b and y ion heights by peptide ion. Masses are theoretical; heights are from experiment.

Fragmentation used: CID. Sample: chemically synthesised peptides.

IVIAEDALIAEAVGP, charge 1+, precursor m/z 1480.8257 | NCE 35
```
526.324(2) (b5)
656.361(5) (y7)
712.388(12) (b7)
825.472(59) (b8)
938.556(120) (b9)
1009.593(80) (b10)
1138.635(153) (b11)
1155.589(3) (y12)
1209.672(596) (b12)
1308.741(1000) (b13)
1365.762(753) (b14)
1367.742(19) (y14)
```

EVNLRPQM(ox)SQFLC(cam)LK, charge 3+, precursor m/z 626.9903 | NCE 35
```
229.118(49) (b2)
260.197(67) (y2)
267.159(1) (y4(2+))
340.694(50) (y5(2+))
343.161(24) (b3)
355.203(14) (b6(2+))
404.723(44) (y6(2+))
419.233(16) (b7(2+))
420.228(297) (y3)
448.239(69) (y7(2+))
456.245(36) (b4)
521.757(137) (y8(2+))
533.312(450) (y4)
536.266(123) (b9(2+))
612.346(246) (b5)
634.312(746) (y10(2+))
673.830(138) (b11(2+))
680.380(1000) (y5)
709.399(8) (b6)
730.372(110) (b12(2+))
768.905(358) (y12(2+))
808.439(165) (y6)
810.387(38) (b13(2+))
837.458(16) (b7)
866.929(79) (b14(2+))
895.471(316) (y7)
984.493(5) (b8)
1042.506(68) (y8)
1071.525(3) (b9)
1170.565(12) (y9)
1423.719(1) (y11)
```

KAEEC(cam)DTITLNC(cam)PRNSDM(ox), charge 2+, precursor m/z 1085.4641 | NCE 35
```
329.182(11) (b3)
368.112(3) (y3)
458.225(25) (b4)
482.155(4) (y4)
581.276(1) (b10(2+))
612.261(3) (y10(2+))
618.255(22) (b5)
638.256(13) (y5)
638.298(13) (b11(2+))
718.313(14) (b12(2+))
719.327(7) (y12(2+))
733.282(251) (b6)
735.309(152) (y6)
776.840(4) (y13(2+))
834.330(32) (b7)
895.340(129) (y7)
901.912(25) (b15(2+))
921.377(17) (y15(2+))
945.428(108) (b16(2+))
947.414(268) (b8)
1002.941(1000) (b17(2+))
1009.383(240) (y8)
1021.417(331) (y17(2+))
1048.462(99) (b9)
1122.467(114) (y9)
1161.546(130) (b10)
1223.514(401) (y10)
1275.589(90) (b11)
1336.598(68) (y11)
1435.619(82) (b12)
1437.646(230) (y12)
1532.672(7) (b13)
1552.673(36) (y13)
1688.773(12) (b14)
1712.704(34) (y14)
1802.816(2) (b15)
1841.746(24) (y15)
1889.848(1) (b16)
1970.789(4) (y16)
```

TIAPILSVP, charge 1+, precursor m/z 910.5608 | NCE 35
```
383.229(42) (b4)
496.313(26) (b5)
609.397(35) (b6)
625.392(61) (y6)
696.429(82) (y7)
795.497(1000) (b8)
```

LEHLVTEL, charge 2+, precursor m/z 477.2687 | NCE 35
```
243.134(435) (b2)
247.142(4) (b4(2+))
261.145(123) (y2)
347.200(70) (b6(2+))
356.205(7) (y6(2+))
362.192(588) (y3)
380.193(102) (b3)
411.721(701) (b7(2+))
420.727(166) (y7(2+))
461.261(129) (y4)
493.277(135) (b4)
574.345(50) (y5)
592.345(1000) (b5)
693.393(496) (b6)
711.404(31) (y6)
822.436(852) (b7)
840.446(29) (y7)
```

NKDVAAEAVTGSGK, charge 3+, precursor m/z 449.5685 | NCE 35
```
147.113(26) (y1)
204.134(59) (y2)
225.121(11) (y5(2+))
229.124(8) (b4(2+))
243.145(144) (b2)
264.642(11) (b5(2+))
274.656(78) (y6(2+))
291.166(106) (y3)
300.161(43) (b6(2+))
310.174(96) (y7(2+))
348.188(466) (y4)
358.172(14) (b3)
364.682(277) (b7(2+))
374.695(72) (y8(2+))
400.201(1000) (b8(2+))
410.214(82) (y9(2+))
449.735(7) (b9(2+))
457.241(36) (b4)
500.259(837) (b10(2+))
528.278(102) (b5)
548.304(431) (y6)
552.780(32) (y12(2+))
572.286(84) (b12(2+))
599.315(124) (b6)
600.796(79) (b13(2+))
616.828(35) (y13(2+))
619.341(223) (y7)
728.357(148) (b7)
748.384(42) (y8)
799.394(199) (b8)
819.421(2) (y9)
898.463(14) (b9)
```

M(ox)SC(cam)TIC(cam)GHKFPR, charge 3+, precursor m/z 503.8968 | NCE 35
```
175.119(45) (y1)
210.124(5) (y3(2+))
235.075(133) (b2)
272.172(69) (y2)
274.171(45) (y4(2+))
342.701(42) (y5(2+))
371.211(97) (y6(2+))
395.105(109) (b3)
419.240(125) (y3)
451.227(257) (y7(2+))
482.178(754) (b8(2+))
496.153(45) (b4)
507.769(16) (y8(2+))
546.225(46) (b9(2+))
547.335(85) (y4)
558.293(511) (y9(2+))
609.237(31) (b5)
619.759(74) (b10(2+))
638.308(1000) (y10(2+))
668.286(271) (b11(2+))
681.824(659) (y11(2+))
684.394(17) (y5)
741.415(23) (y6)
769.268(6) (b6)
901.446(7) (y7)
1014.530(3) (y8)
1091.443(1) (b9)
```

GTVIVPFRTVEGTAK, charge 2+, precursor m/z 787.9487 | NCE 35
```
258.145(42) (b3)
319.198(11) (y3)
353.193(34) (y7(2+))
371.229(89) (b4)
376.219(87) (y4)
431.243(7) (y8(2+))
435.763(5) (b8(2+))
470.297(48) (b5)
486.287(5) (b9(2+))
505.262(42) (y5)
553.304(117) (y10(2+))
567.350(7) (b6)
600.343(13) (b11(2+))
602.838(102) (y11(2+))
604.330(15) (y6)
659.380(106) (y12(2+))
679.377(5) (b13(2+))
705.378(35) (y7)
708.914(70) (y13(2+))
714.419(7) (b7)
714.896(17) (b14(2+))
759.438(51) (y14(2+))
861.479(18) (y8)
870.520(51) (b8)
971.567(14) (b9)
1008.547(29) (y9)
1070.636(78) (b10)
1105.600(1000) (y10)
1199.678(228) (b11)
1204.668(187) (y11)
1256.700(34) (b12)
1317.753(49) (y12)
1357.747(79) (b13)
1416.821(5) (y13)
1428.785(122) (b14)
```